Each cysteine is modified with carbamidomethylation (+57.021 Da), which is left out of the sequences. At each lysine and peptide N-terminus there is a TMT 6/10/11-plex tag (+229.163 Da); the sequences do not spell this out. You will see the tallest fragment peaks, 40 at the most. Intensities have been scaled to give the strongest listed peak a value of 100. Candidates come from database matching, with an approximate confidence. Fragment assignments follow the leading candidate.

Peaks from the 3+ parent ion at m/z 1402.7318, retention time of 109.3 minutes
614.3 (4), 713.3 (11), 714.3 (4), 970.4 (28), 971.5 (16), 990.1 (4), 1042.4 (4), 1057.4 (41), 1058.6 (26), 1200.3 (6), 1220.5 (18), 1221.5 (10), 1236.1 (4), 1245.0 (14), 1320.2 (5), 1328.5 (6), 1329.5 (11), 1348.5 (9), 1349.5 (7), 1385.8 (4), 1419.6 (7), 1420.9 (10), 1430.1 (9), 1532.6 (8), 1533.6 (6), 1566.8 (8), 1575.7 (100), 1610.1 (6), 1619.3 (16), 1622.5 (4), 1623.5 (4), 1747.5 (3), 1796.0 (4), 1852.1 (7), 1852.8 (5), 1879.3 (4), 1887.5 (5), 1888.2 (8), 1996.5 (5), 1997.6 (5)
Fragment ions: 614.3: b4; 713.3: b5; 714.3: b5 13C; 970.4: y7; 971.5: y7 13C; 1042.4: b8; 1057.4: y8; 1220.5: y9; 1221.5: y9 13C; 1245.0: b22^2; 1328.5: b11; 1348.5: y10; 1349.5: y10 13C; 1419.6: y11; 1420.9: b26-18^2 or b26-17^2; 1430.1: b26^2; 1532.6: y12; 1533.6: y12 13C; 1575.7: b28^2; 1619.3: b29^2; 1622.5: b13; 1623.5: b13 13C; 1747.5: y31^2; 1887.5: b34^2
First choice: ASLLVSNQN(deam)GNMYTSSVYGSLASVLAQYSPQQLAGK
Reliability: 55%
Other candidates: ASLLVSNQNGN(deam)MYTSSVYGSLASVLAQYSPQQLAGK, probability 15%
Localization is not certain.

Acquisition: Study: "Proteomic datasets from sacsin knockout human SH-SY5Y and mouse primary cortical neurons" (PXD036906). Sample: Mus musculus. Proteins were subjected to digestion with trypsin. How were the ions fragmented? By CID. Fragment m/z values are accurate only to about 0.5.